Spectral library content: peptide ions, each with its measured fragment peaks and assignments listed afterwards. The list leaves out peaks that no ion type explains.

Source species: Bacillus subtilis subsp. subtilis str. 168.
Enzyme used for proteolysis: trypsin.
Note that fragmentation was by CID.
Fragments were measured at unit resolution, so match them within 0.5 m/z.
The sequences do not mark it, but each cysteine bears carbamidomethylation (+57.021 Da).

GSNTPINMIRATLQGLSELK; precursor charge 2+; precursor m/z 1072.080
```text
(476.26, 20.6) (y4)
(646.41, 21.7) (y6)
(757.54, 18.3) (y7-NH3)
(892.71, 100.0) (y16++)
(943.46, 28.0) (y17++)
(988.60, 19.2) (y9)
(1059.56, 25.5) (y10)
(1060.60, 17.1) (y10 13C)
(1155.66, 23.7) (b11)
(1215.85, 19.6) (y11)
(1256.75, 28.4) (b12)
(1370.04, 40.7) (b13)
(1370.93, 17.3) (b13 13C)
(1497.94, 60.7) (b14)
(1498.93, 28.9) (b14 13C)
(1668.16, 39.4) (b16)
(1669.00, 28.4) (b16 13C)
(1784.14, 27.8) (y16)
(1884.18, 44.8) (b18)
```
Probability: 0.99

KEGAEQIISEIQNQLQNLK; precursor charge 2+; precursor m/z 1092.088
```text
(615.44, 17.4) (y5)
(756.43, 37.8) (b7)
(757.46, 13.5) (b7 13C)
(841.54, 16.2) (a8)
(857.60, 38.9) (y7)
(858.63, 10.9) (y7 13C)
(869.47, 72.3) (b8)
(870.59, 28.5) (b8 13C)
(956.53, 17.6) (b9)
(967.61, 13.0) (y8-H2O)
(985.61, 51.7) (y8)
(986.60, 17.8) (y8 13C)
(1019.26, 22.3) (b18++ or y18-H2O++)
(1198.74, 56.6) (b11)
(1199.71, 16.8) (b11 13C)
(1227.75, 24.0) (y10)
(1228.82, 10.7) (y10 13C)
(1314.82, 100.0) (y11)
(1315.80, 75.5) (y11 13C)
(1326.84, 16.4) (b12)
(1427.84, 74.2) (y12)
(1428.83, 41.5) (y12 13C)
(1540.87, 23.6) (y13)
(1542.00, 15.7) (y13 13C)
(1669.04, 15.0) (y14)
(1670.08, 12.7) (y14 13C)
(1681.93, 19.5) (b15)
(1682.90, 13.0) (b15 13C)
(1810.06, 15.8) (b16)
```
Probability: 0.99

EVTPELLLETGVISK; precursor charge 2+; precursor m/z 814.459
```text
(604.36, 20.7) (y6)
(649.88, 100.0) (y12++)
(700.48, 51.6) (y13++)
(733.40, 43.0) (y7)
(764.50, 46.0) (b7-H2O)
(782.53, 27.4) (b7)
(783.45, 14.1) (b7 13C)
(846.51, 64.5) (y8)
(895.39, 13.5) (b8)
(959.56, 46.5) (y9)
(1072.73, 18.0) (y10)
(1298.85, 69.5) (y12)
(1399.87, 10.7) (y13)
```
Probability: 0.99